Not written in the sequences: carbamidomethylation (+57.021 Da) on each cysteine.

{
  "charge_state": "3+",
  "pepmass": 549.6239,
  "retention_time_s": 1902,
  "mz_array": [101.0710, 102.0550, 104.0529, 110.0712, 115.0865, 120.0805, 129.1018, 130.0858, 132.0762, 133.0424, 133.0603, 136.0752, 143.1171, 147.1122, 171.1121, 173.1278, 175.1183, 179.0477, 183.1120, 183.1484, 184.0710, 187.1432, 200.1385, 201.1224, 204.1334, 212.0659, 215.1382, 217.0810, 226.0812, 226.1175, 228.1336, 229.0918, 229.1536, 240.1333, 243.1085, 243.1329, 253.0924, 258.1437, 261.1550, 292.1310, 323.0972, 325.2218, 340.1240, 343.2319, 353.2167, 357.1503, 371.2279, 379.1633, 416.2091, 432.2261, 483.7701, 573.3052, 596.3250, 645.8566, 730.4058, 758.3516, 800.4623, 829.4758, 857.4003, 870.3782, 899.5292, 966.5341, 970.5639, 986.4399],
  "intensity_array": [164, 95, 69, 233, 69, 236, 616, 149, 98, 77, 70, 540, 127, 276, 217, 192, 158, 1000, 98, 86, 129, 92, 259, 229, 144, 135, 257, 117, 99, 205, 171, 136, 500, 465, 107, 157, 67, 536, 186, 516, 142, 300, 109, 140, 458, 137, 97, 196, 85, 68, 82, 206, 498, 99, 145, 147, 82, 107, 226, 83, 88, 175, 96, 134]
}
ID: NNQVPQHVENLLNK
Est. probability: 99%
Modified residues: none
Chemical formula: C70H115N23O23
Precursor mass error: -2.3 ppm
Share of listed intensity explained: 26%
Bonds covered: 8 of 13
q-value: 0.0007
From protein: Enolase 4 (LOC116292284, A0A6P8HHW2)
Protein positions: 22-35
Residues whose order the peaks leave open: P5-Q6, E9-L12
Peak identities:
101.0710: Imm-Q
102.0550: Imm-E
110.0712: Imm-H
129.1018: y1-H2O
130.0858: y1-NH3
147.1122: y1
212.0659: b2-NH3
229.0918: b2
261.1550: y2
340.1240: b3-NH3
357.1503: b3
483.7701: y8^2+
596.3250: y10^2+
645.8566: y11^2+
730.4058: y6
829.4758: y7
966.5341: y8

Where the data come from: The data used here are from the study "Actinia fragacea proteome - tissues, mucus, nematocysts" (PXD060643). Species: Actinia fragacea. Digestion: trypsin. MS instrument: Q Exactive HF | fragmentation: HCD.